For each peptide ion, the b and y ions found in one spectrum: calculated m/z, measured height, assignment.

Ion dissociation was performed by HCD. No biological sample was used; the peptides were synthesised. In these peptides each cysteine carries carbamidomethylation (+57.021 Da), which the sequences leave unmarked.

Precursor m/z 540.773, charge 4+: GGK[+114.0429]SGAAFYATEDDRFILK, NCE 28
mz=115.05; height=6; assignment=b2
mz=147.11; height=14; assignment=y1
mz=187.14; height=4; assignment=y3^2
mz=222.61; height=2; assignment=b4^2
mz=226.15; height=2; assignment=y5^3
mz=260.20; height=10; assignment=y2
mz=322.16; height=4; assignment=b7^2
mz=357.19; height=6; assignment=b3
mz=396.24; height=7; assignment=y6^2
mz=457.57; height=6; assignment=y11^3
mz=506.59; height=3; assignment=y12^3
mz=518.28; height=3; assignment=y8^2
mz=568.80; height=44; assignment=y9^2
mz=572.28; height=17; assignment=b6
mz=604.32; height=89; assignment=y10^2
mz=643.32; height=47; assignment=b7
mz=682.68; height=3; assignment=y17^3
mz=685.85; height=100; assignment=y11^2
mz=759.39; height=40; assignment=y12^2
mz=790.38; height=30; assignment=b8
mz=794.90; height=11; assignment=y13^2
mz=906.50; height=3; assignment=y7
mz=1035.55; height=3; assignment=y8
mz=1136.59; height=3; assignment=y9

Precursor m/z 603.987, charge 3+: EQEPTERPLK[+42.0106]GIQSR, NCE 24
mz=258.11; height=5; assignment=b2
mz=365.71; height=2; assignment=y6^2
mz=387.15; height=4; assignment=b3
mz=390.21; height=2; assignment=y3
mz=470.78; height=1; assignment=y8^2
mz=548.83; height=8; assignment=y9^2
mz=560.32; height=7; assignment=y5
mz=613.35; height=7; assignment=y10^2
mz=663.88; height=9; assignment=y11^2
mz=712.40; height=100; assignment=y12^2
mz=730.42; height=1; assignment=y6
mz=776.93; height=33; assignment=y13^2
mz=940.56; height=1; assignment=y8

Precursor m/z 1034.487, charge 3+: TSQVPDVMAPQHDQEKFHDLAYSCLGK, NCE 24
mz=317.15; height=67; assignment=b3
mz=416.21; height=67; assignment=b4
mz=727.36; height=13; assignment=b7
mz=896.42; height=100; assignment=b16^2
mz=911.47; height=7; assignment=y8
mz=929.44; height=20; assignment=b9
mz=1026.49; height=27; assignment=y9
mz=1087.01; height=20; assignment=y18^2
mz=1122.53; height=13; assignment=y19^2
mz=1188.06; height=13; assignment=b21^2
mz=1237.58; height=13; assignment=y21^2
mz=1343.62; height=93; assignment=y23^2

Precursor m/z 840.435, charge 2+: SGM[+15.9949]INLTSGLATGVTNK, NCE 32
mz=147.11; height=7; assignment=y1
mz=261.16; height=13; assignment=y2
mz=292.10; height=76; assignment=b3
mz=362.20; height=42; assignment=y3
mz=405.18; height=15; assignment=b4
mz=461.27; height=7; assignment=y4
mz=518.29; height=28; assignment=y5
mz=519.22; height=17; assignment=b5
mz=619.34; height=37; assignment=y6
mz=632.31; height=23; assignment=b6
mz=690.38; height=34; assignment=y7
mz=733.35; height=7; assignment=b7
mz=860.48; height=39; assignment=y9
mz=877.41; height=1; assignment=b9
mz=947.52; height=59; assignment=y10
mz=990.49; height=3; assignment=b10
mz=1048.56; height=100; assignment=y11
mz=1161.65; height=34; assignment=y12
mz=1275.69; height=48; assignment=y13
mz=1388.77; height=14; assignment=y14

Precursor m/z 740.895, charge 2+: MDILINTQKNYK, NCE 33
mz=147.11; height=11; assignment=y1
mz=247.07; height=70; assignment=b2
mz=310.18; height=10; assignment=y2
mz=360.16; height=100; assignment=b3
mz=391.21; height=1; assignment=y6^2
mz=424.22; height=14; assignment=y3
mz=448.24; height=6; assignment=y7^2
mz=473.24; height=35; assignment=b4
mz=504.78; height=9; assignment=y8^2
mz=552.31; height=18; assignment=y4
mz=561.32; height=18; assignment=y9^2
mz=586.33; height=9; assignment=b5
mz=617.86; height=14; assignment=y10^2
mz=675.37; height=7; assignment=y11^2
mz=680.37; height=8; assignment=y5
mz=700.37; height=3; assignment=b6
mz=781.42; height=18; assignment=y6
mz=801.42; height=2; assignment=b7
mz=895.46; height=66; assignment=y7
mz=1008.55; height=56; assignment=y8
mz=1121.63; height=28; assignment=y9
mz=1171.61; height=4; assignment=b10
mz=1234.72; height=4; assignment=y10
mz=1334.68; height=1; assignment=b11
mz=1349.74; height=3; assignment=y11

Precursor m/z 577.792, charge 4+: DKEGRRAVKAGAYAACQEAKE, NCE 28
mz=148.06; height=48; assignment=y1
mz=276.16; height=26; assignment=y2
mz=302.65; height=4; assignment=y5^2
mz=347.19; height=30; assignment=y3
mz=382.67; height=48; assignment=y6^2
mz=413.90; height=13; assignment=b12^3
mz=418.18; height=22; assignment=y7^2
mz=453.70; height=9; assignment=y8^2
mz=468.26; height=48; assignment=b13^3
mz=476.24; height=26; assignment=y4
mz=491.94; height=87; assignment=b14^3
mz=515.61; height=74; assignment=b15^3
mz=568.96; height=35; assignment=b16^3
mz=574.96; height=13; assignment=y16^3
mz=586.29; height=13; assignment=b5
mz=604.29; height=48; assignment=y5
mz=611.64; height=30; assignment=b17^3
mz=620.35; height=22; assignment=b12^2
mz=646.00; height=9; assignment=y18^3
mz=654.66; height=61; assignment=b18^3
mz=678.34; height=48; assignment=b19^3
mz=701.88; height=57; assignment=b13^2
mz=721.04; height=22; assignment=b20^3
mz=737.40; height=100; assignment=b14^2
mz=764.32; height=87; assignment=y6
mz=772.92; height=96; assignment=b15^2
mz=835.36; height=61; assignment=y7
mz=906.40; height=22; assignment=y8
mz=916.96; height=4; assignment=b17^2
mz=1017.00; height=9; assignment=b19^2

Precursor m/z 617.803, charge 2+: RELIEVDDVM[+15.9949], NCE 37
mz=166.05; height=66; assignment=y1
mz=265.12; height=5; assignment=y2
mz=286.15; height=2; assignment=b2
mz=399.24; height=4; assignment=b3
mz=512.32; height=9; assignment=b4
mz=641.36; height=27; assignment=b5
mz=740.43; height=5; assignment=b6
mz=855.46; height=17; assignment=b7
mz=970.48; height=100; assignment=b8
mz=1069.55; height=6; assignment=b9

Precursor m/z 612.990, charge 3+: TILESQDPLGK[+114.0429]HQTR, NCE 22
mz=215.14; height=23; assignment=b2
mz=328.22; height=4; assignment=b3
mz=457.27; height=2; assignment=b4
mz=525.79; height=8; assignment=y8^2
mz=541.28; height=1; assignment=y4
mz=583.31; height=3; assignment=y9^2
mz=647.34; height=3; assignment=y10^2
mz=690.85; height=20; assignment=y11^2
mz=755.37; height=27; assignment=y12^2
mz=787.38; height=1; assignment=b7
mz=811.92; height=100; assignment=y13^2
mz=840.44; height=5; assignment=y6
mz=868.46; height=1; assignment=y14^2
mz=1050.58; height=3; assignment=y8